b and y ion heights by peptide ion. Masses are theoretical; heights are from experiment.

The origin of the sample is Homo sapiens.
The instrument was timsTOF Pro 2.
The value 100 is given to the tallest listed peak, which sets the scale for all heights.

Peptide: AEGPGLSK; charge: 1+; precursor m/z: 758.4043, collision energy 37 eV
[
MZ=347.229; y=46; id=y3,
MZ=404.250; y=9; id=y4,
MZ=501.303; y=33; id=y5,
MZ=525.267; y=10; id=b6,
MZ=558.325; y=100; id=y6,
MZ=612.299; y=47; id=b7
]

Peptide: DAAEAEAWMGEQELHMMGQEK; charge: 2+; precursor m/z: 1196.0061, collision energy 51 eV
[
MZ=387.151; y=41; id=b4,
MZ=404.214; y=86; id=y3,
MZ=458.188; y=48; id=b5,
MZ=461.235; y=38; id=y4,
MZ=587.231; y=52; id=b6,
MZ=592.276; y=60; id=y5,
MZ=658.268; y=41; id=b7,
MZ=844.347; y=40; id=b8,
MZ=860.375; y=100; id=y7,
MZ=973.459; y=22; id=y8,
MZ=1161.452; y=78; id=b11,
MZ=1289.510; y=71; id=b12,
MZ=1416.625; y=81; id=y12,
MZ=1547.665; y=95; id=y13
]

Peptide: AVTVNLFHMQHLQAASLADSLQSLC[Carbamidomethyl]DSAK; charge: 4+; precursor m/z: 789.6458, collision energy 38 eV
[
MZ=305.182; y=33; id=y3,
MZ=347.165; y=36; id=y6²⁺,
MZ=420.209; y=21; id=y4,
MZ=454.711; y=9; id=y8²⁺,
MZ=485.272; y=50; id=b5,
MZ=511.253; y=24; id=y9²⁺,
MZ=580.240; y=52; id=y5,
MZ=598.356; y=11; id=b6,
MZ=639.824; y=60; id=b11²⁺,
MZ=693.324; y=40; id=y6,
MZ=696.366; y=46; id=b12²⁺,
MZ=760.396; y=43; id=b13²⁺,
MZ=780.356; y=96; id=y7,
MZ=783.377; y=57; id=y15²⁺,
MZ=795.914; y=100; id=b14²⁺,
MZ=831.433; y=77; id=b15²⁺,
MZ=874.949; y=54; id=b16²⁺,
MZ=908.414; y=31; id=y8,
MZ=931.491; y=38; id=b17²⁺,
MZ=939.467; y=54; id=y18²⁺,
MZ=967.009; y=47; id=b18²⁺,
MZ=1013.524; y=44; id=b9,
MZ=1021.498; y=32; id=y9,
MZ=1024.523; y=84; id=b19²⁺,
MZ=1068.039; y=45; id=b20²⁺,
MZ=1108.530; y=18; id=y10,
MZ=1368.683; y=11; id=b25²⁺,
MZ=1391.725; y=29; id=b12,
MZ=1407.678; y=41; id=y13,
MZ=1519.784; y=38; id=b13
]

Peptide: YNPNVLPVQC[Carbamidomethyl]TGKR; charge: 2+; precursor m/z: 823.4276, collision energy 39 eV
[
MZ=278.114; y=9; id=b2,
MZ=375.166; y=22; id=b3,
MZ=461.283; y=18; id=y4,
MZ=489.209; y=20; id=b4,
MZ=588.278; y=18; id=b5,
MZ=621.314; y=20; id=y5,
MZ=701.362; y=25; id=b6,
MZ=749.372; y=18; id=y6,
MZ=848.441; y=27; id=y7,
MZ=945.493; y=100; id=y8,
MZ=1025.542; y=4; id=b9,
MZ=1058.578; y=22; id=y9,
MZ=1157.646; y=17; id=y10,
MZ=1271.689; y=9; id=y11,
MZ=1368.742; y=4; id=y12
]

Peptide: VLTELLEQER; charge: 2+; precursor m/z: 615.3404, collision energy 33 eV
[
MZ=213.160; y=34; id=b2,
MZ=304.162; y=24; id=y2,
MZ=314.207; y=17; id=b3,
MZ=432.220; y=25; id=y3,
MZ=443.250; y=16; id=b4,
MZ=556.334; y=10; id=b5,
MZ=561.263; y=100; id=y4,
MZ=674.347; y=30; id=y5,
MZ=787.431; y=29; id=y6,
MZ=916.473; y=32; id=y7,
MZ=926.519; y=10; id=b8,
MZ=1017.521; y=42; id=y8,
MZ=1130.605; y=4; id=y9
]

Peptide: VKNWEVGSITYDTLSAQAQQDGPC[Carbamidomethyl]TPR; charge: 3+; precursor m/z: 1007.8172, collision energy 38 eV
[
MZ=373.219; y=26; id=y3,
MZ=630.303; y=11; id=y5,
MZ=687.324; y=49; id=y6,
MZ=756.404; y=39; id=b6,
MZ=802.351; y=56; id=y7,
MZ=930.410; y=100; id=y8,
MZ=1058.468; y=32; id=y9,
MZ=1110.550; y=26; id=b20²⁺,
MZ=1114.589; y=11; id=b10,
MZ=1168.064; y=24; id=b21²⁺,
MZ=1257.564; y=23; id=y11,
MZ=1392.679; y=11; id=b12
]